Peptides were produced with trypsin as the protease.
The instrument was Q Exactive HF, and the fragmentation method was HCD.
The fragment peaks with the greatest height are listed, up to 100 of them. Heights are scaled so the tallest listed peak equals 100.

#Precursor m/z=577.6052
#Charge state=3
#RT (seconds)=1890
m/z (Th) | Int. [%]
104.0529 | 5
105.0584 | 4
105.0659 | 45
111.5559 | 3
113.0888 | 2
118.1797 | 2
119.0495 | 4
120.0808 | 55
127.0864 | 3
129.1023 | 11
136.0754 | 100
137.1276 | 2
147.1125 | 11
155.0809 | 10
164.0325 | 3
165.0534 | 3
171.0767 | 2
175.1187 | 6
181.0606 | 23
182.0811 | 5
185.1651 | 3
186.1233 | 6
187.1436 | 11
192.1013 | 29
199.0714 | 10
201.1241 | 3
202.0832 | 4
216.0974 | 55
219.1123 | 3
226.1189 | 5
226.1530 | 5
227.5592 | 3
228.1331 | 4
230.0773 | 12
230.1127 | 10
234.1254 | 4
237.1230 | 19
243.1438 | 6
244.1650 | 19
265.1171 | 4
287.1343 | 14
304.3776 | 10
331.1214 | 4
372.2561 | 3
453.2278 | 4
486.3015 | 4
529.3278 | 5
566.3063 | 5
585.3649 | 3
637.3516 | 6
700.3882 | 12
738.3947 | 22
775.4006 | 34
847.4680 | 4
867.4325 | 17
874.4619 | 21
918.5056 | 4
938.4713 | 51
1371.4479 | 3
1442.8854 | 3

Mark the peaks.
immonium F (120.0808) | y1-H2O (129.1023) | immonium Y (136.0754) | y1 (147.1125) | y2-H2O (226.1530) | a2 (237.1230) | y2 (244.1650) | b2 (265.1171) | internal-TDN (331.1214) | y3 (372.2561) | y4 (486.3015) | y5 (585.3649) | y6 (700.3882) | y7 (847.4680) | y8 (918.5056)

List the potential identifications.
#1 YTDNFGDAFDVNKPK	very strong, 99%